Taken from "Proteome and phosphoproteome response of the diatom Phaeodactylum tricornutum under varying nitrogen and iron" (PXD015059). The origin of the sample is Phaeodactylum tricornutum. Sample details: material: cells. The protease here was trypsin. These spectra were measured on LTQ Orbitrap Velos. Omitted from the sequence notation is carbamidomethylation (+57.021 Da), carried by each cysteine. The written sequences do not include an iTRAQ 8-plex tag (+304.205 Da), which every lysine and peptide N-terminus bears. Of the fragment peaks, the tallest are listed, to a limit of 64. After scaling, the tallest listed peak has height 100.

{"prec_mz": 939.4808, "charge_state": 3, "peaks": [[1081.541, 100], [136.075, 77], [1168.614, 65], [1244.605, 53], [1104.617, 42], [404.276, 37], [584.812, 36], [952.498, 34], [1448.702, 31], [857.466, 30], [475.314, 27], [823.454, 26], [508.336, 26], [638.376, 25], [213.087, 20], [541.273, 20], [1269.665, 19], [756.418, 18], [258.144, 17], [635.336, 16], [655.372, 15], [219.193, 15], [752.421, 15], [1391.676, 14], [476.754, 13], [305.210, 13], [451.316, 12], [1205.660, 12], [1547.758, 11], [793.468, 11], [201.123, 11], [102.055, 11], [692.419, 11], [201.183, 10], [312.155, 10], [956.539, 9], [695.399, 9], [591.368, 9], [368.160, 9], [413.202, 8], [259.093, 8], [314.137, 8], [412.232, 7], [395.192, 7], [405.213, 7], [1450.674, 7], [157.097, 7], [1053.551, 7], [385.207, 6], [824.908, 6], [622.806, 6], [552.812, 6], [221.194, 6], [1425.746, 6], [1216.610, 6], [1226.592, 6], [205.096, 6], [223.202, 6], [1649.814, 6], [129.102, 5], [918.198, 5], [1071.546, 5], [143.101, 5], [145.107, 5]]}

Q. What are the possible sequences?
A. VAYGGAQ(+0.98)EYFGVTPDVTTM(+15.99)GK
Conf.: 99%

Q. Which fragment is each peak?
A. 451.316 -> y(1), 508.336 -> y(2), 655.372 -> y(3), 756.418 -> y(4), 857.466 -> y(5), 956.539 -> y(6), 1168.614 -> y(8), 584.812 -> y(8)^2, 1269.665 -> y(9), 635.336 -> y(9)^2, 1425.746 -> y(11), 404.276 -> b(1), 475.314 -> b(2), 638.376 -> b(3), 695.399 -> b(4), 752.421 -> b(5), 823.454 -> b(6), 952.498 -> b(7), 1081.541 -> b(8), 1244.605 -> b(9), 1391.676 -> b(10), 1448.702 -> b(11), 1547.758 -> b(12), 692.419 -> y(4)-64, 793.468 -> y(5)-64, 1053.551 -> y(7)-18, 1104.617 -> y(8)-64, 552.812 -> y(8)-64^2, 1205.660 -> y(9)-64, 1226.592 -> b(9)-18, 1216.610 -> a(9), 129.102 -> int(GV-28), 157.097 -> int(GV), 201.123 -> int(VT), 205.096 -> int(FG), 213.087 -> int(PD), 258.144 -> int(GVT), 259.093 -> int(Q(+0.98)E), 312.155 -> int(PDV), 368.160 -> int(YFG), 405.213 -> int(FGVT), 413.202 -> int(VTPD), 102.055 -> imm. E, 136.075 -> imm. Y, 305.210 -> whole tag

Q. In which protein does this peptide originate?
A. glutamate-1-semialdehyde 2,1-aminomutase (PTTT1_LOCUS9835, A0A8J9S1V9), residues 232 to 252.

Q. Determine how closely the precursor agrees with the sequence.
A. The m/z calculates to 939.4806, so the error is +0.2 ppm.

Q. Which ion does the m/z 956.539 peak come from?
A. The identity of the m/z 956.539 peak is y(6): the last 6 residues (VTTMGK), charge 1+.

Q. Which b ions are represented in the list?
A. b1, b2, b3, b4, b5, b6, b7, b8, b9, b10, b11 and b12.